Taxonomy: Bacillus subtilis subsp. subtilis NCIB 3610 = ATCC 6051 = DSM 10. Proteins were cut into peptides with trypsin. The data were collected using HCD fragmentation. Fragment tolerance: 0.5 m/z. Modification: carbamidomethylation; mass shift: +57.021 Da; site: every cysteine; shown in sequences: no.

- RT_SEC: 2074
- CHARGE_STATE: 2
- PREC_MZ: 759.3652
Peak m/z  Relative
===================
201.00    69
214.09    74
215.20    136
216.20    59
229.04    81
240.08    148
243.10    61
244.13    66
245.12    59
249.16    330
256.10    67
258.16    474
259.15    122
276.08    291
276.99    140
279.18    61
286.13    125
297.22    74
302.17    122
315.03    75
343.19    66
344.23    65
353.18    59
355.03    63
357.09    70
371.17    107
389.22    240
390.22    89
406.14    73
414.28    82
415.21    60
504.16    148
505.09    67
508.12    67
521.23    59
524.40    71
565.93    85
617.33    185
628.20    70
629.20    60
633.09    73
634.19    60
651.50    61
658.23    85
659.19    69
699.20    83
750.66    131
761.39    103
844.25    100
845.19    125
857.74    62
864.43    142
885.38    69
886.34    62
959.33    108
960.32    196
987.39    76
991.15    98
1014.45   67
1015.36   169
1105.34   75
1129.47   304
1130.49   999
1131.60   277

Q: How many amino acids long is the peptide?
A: 13 residues in total.

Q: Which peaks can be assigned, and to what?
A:
| m/z | ion |
|---|---|
| 276.08 | y2 +EK |
| 389.22 | y3 +L |
| 504.16 | y4 +D |
| 286.13 | b3 +AVD |
| 357.09 | b4 +A |
| 628.20 | b6 +DR |
| 699.20 | b7 +A |
| 885.38 | b8 +W |
| 1014.45 | b9 +E |
| 1129.47 | b10 +D |
| 371.17 | y3-H2O |
| 258.16 | a3 |
| 750.66 | prec-H2O^2 |
| 390.22 | y3+i |
| 505.09 | y4+i |

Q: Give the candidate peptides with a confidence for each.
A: AVDADRAWEDLEK
Confidence: 99%

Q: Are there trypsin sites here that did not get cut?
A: 1: after R6.

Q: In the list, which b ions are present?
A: b3, b4, b6, b7, b8, b9 and b10.